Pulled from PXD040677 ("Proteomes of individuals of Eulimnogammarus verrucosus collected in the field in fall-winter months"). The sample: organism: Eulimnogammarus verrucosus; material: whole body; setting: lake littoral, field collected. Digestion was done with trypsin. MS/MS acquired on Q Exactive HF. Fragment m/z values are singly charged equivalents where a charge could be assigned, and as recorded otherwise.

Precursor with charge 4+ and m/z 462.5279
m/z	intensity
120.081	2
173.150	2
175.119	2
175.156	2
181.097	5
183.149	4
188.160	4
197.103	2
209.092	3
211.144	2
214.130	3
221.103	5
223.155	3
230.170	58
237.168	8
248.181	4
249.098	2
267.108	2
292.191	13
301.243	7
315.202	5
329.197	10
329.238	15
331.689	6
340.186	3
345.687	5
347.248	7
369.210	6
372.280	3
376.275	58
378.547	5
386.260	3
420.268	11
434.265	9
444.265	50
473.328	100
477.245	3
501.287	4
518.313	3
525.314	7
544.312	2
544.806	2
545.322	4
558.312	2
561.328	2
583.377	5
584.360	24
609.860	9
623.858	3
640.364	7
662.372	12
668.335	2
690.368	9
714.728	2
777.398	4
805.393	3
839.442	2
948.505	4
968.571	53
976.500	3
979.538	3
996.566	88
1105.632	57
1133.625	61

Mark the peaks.
473.33 = y2, 996.57 = b7, 1133.63 = b8, 376.28 = y1, 230.17 = tag ion, 1105.63 = a8, 968.57 = a7, 444.27 = b2, 584.36 = y3-NH3, 329.24 = b1, 329.20 = b4++, 434.27 = b6++, 237.17 = y2++, 640.36 = b4-NH3, 301.24 = a1, 369.21 = b5-NH3++, 378.55 = b8+++, 583.38 = y3-H2O, 501.29 = b3, 183.15 = PL-CO internal, 623.86 = b9++, 340.19 = PLE internal, 214.13 = GR internal, 979.54 = b7-NH3, 477.25 = PLEH internal, 267.11 = EH internal, 558.31 = b8-H2O++, 249.10 = EH-H2O internal, 211.14 = PL internal

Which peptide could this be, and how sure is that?
- (tmt)-VN(deam)GRPLEHIQPK(tmt) - 0.99

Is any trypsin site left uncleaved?
No.

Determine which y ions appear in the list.
y1 and y2.